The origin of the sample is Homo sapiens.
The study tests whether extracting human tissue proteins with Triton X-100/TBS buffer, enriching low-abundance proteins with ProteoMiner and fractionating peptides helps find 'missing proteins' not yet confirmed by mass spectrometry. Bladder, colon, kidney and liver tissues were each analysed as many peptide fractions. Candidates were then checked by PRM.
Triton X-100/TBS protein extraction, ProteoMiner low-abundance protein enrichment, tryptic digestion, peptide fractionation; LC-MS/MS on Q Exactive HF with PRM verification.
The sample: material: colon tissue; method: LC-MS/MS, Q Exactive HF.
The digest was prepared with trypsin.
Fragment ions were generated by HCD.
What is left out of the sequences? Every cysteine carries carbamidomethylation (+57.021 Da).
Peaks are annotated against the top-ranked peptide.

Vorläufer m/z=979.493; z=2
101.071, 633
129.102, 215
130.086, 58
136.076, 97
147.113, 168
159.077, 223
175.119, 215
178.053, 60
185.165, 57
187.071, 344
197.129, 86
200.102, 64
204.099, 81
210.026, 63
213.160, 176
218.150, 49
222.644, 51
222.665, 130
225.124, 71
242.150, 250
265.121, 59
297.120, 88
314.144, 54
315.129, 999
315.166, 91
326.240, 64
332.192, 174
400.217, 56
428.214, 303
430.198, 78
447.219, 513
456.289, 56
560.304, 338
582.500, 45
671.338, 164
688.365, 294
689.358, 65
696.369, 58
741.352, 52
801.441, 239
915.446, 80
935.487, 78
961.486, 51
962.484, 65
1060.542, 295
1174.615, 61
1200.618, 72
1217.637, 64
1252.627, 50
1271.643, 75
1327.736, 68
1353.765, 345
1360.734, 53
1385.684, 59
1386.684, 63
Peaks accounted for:
ion	m/z
immonium Q	101.07
y1-H2O	129.10
y1-NH3	130.09
y1	147.11
a2	159.08
VL-CO internal	185.17
b2	187.07
AQ internal	200.10
VL internal	213.16
y2	218.15
QL internal	242.15
b3-H2O	297.12
QNA internal	314.14
b3	315.13
y3-NH3	315.17
y3	332.19
a4	400.22
b4	428.21
y4-NH3	430.20
y4	447.22
y5	560.30
y6-NH3	671.34
y6	688.37
b7	741.35
y7	801.44
y9	1060.54
y10-NH3	1200.62
y10	1217.64
b11-H2O	1252.63
y11-NH3	1271.64
y12-NH3	1385.68
y12-NH3 isotope	1386.68
ID: DAQLQNAR[Deamidated]CVLQIDNAK
ID confidence: 99%
Could also be: none close
Modified residues: citrullination on R8 | Intensity explained: 76% | Bond coverage: 12 of 16 | Protein: Keratin, type I cytoskeletal 20 (KRT20, P35900) | Protein positions: 133-149 | Species: Homo sapiens | Observed mass: 1956.971 Da | Residues whose order the peaks leave open: D1-A2, Q5-A7, C9-V10